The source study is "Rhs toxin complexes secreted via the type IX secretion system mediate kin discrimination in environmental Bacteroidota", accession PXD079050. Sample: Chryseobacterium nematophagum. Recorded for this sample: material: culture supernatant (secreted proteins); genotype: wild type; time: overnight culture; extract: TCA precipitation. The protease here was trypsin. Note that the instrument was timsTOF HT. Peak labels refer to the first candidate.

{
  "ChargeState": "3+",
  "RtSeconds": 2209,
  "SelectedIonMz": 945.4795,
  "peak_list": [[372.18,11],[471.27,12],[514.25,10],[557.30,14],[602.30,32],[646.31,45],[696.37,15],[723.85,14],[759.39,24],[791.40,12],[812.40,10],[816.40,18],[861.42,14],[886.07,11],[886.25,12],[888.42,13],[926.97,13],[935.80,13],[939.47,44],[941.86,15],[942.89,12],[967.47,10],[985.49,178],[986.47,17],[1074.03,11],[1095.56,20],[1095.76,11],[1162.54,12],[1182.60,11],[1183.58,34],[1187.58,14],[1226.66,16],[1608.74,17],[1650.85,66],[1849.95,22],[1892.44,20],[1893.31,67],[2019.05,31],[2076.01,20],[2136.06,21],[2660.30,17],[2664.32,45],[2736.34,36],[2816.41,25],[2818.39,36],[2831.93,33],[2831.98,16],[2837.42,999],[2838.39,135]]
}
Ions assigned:
y(5): 646.31
y(6): 759.39
y(7): 888.42
y(8): 985.49
y(9)²⁺: 557.30
y(10): 1226.66
y(14): 1650.85
y(17): 2019.05
y(20)²⁺: 1182.60
y(23): 2664.32
b(4): 372.18
b(6): 602.30
b(8): 816.40
b(15): 1608.74
b(16)²⁺: 861.42
b(17): 1849.95
b(19): 2076.01
b(24): 2660.30
y(8)-H2O: 967.47
y(9)-H2O: 1095.56
p-H2O³⁺: 939.47
Peptide candidates:
* VASNVMVDRPDGGFYLKPEIGYHNR	99%
Modified residues: none; Elemental formula: C126H192N36O37S; Theoretical neutral mass: 2833.3970 Da; Precursor error: +6.9 ppm; Intensity explained: 29%